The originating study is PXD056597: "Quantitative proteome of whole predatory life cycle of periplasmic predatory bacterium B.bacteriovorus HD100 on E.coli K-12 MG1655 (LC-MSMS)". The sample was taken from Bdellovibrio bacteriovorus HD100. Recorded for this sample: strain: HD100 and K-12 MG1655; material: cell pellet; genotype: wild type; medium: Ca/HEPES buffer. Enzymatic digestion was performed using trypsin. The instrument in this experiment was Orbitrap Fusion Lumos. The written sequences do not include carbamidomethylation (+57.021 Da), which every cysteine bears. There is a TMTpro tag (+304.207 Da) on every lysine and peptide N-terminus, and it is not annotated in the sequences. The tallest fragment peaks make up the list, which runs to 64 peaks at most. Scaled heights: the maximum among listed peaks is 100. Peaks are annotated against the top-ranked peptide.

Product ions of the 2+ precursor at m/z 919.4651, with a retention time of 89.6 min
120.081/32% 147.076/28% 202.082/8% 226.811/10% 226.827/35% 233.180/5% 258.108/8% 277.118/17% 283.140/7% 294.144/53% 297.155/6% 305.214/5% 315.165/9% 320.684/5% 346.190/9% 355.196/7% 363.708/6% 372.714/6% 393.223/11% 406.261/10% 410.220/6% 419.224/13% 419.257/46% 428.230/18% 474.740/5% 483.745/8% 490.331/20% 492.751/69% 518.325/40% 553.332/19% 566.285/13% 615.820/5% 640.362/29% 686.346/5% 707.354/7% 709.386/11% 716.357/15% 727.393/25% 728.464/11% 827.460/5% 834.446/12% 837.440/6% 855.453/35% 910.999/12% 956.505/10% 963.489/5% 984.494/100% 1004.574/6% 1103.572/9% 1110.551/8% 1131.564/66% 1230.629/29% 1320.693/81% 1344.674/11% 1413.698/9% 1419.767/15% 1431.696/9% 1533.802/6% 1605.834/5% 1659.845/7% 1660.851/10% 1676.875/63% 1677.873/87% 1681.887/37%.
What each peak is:
- 147.08: y1+
- 294.14: y2+
- 406.26: b1+
- 553.33: b2+
- 640.36: b3+
- 727.39: b4+
- 855.45: b5+
- 984.49: b6+
- 1131.56: b7+
- 1230.63: b8+
- 1344.67: b9+
- 1431.70: b10+
- 277.12: y2-NH3+
- 709.39: b4-H2O+
- 837.44: b5-H2O+
- 1413.70: b10-H2O+
- 827.46: a5+
- 956.51: a6+
- 1103.57: a7+
- 297.16: internal NSL-H2O
- 315.17: internal NSL
- 120.08: immonium F
- 305.21: intact tag
Peptide matches:
  TFSSQEFVNSLFQ: 99%
PTMs: only the fixed ones
Precursor error: -3.4 ppm
Intensity explained: 42%
Backbone bonds with an ion: 12 of 12
Order not shown by the fragments: none
Further peaks fit a co-eluting peptide: NVPLFEQALEFAR/2 at m/z 919.51, with y3+ 393.22, b2+ 518.33, b4+ 728.46, y7+ 834.45, y8+ 963.49, b6+ 1004.57, y9+ 1110.55, y11+ 1320.69, y12+ 1419.77